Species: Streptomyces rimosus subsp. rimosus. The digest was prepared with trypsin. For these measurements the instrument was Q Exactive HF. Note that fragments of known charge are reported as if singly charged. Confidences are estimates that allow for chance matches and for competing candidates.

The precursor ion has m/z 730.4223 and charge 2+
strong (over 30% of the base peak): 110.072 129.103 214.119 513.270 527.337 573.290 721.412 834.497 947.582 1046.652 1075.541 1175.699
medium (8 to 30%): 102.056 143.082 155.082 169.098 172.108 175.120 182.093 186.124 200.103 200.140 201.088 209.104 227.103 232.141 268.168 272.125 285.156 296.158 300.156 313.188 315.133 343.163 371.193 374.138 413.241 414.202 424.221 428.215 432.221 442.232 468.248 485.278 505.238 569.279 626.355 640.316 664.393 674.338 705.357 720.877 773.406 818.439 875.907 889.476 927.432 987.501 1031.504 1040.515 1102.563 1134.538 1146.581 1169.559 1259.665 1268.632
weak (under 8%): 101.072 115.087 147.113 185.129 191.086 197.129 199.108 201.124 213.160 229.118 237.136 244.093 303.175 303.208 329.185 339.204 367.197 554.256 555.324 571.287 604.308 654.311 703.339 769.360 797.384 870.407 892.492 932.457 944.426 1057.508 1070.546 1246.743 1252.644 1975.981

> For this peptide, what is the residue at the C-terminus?
Arginine, i.e. R.

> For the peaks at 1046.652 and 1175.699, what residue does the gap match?
The residue mass of glutamate (E) is 129.043, which matches the gap of 129.047.

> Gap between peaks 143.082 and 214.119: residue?
The observed gap, 71.037, agrees with the residue mass of alanine (A), 71.037.

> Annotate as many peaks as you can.
175.120 -> y1+ +R, 527.337 -> y5+, 664.393 -> y6+ +H, 721.412 -> y7+ +G, 834.497 -> y8+ +L, 947.582 -> y9+ +I, 1046.652 -> y10+ +V, 1175.699 -> y11+ +E, 1246.743 -> y12+ +A, 143.082 -> b2+ +AA, 214.119 -> b3+ +A, 285.156 -> b4+ +A, 414.202 -> b5+ +E, 513.270 -> b6+ +V, 626.355 -> b7+ +I, 115.087 -> a2+, 186.124 -> a3+, 169.098 -> internal PA, 185.129 -> internal AL, 201.088 -> internal AE, 201.124 -> internal EV-CO, 213.160 -> internal VI, 229.118 -> internal EV, 272.125 -> internal AAE, 300.156 -> internal AEV, 343.163 -> internal AAAE, 371.193 -> internal AAEV, 413.241 -> internal AEVI, 102.056 -> imm. E, 110.072 -> imm. H

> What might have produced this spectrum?
AAAAEVILGHPALAR
Conf.: firm

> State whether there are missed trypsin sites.
It has none.

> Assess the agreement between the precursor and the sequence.
The theoretical m/z is 730.4226, which gives an error of -0.4 ppm.

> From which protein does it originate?
4'-demethylrebeccamycin synthase (rebG1, A0ABY3YSG3), residues 445 to 459.

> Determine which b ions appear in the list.
b2, b3, b4, b5, b6 and b7.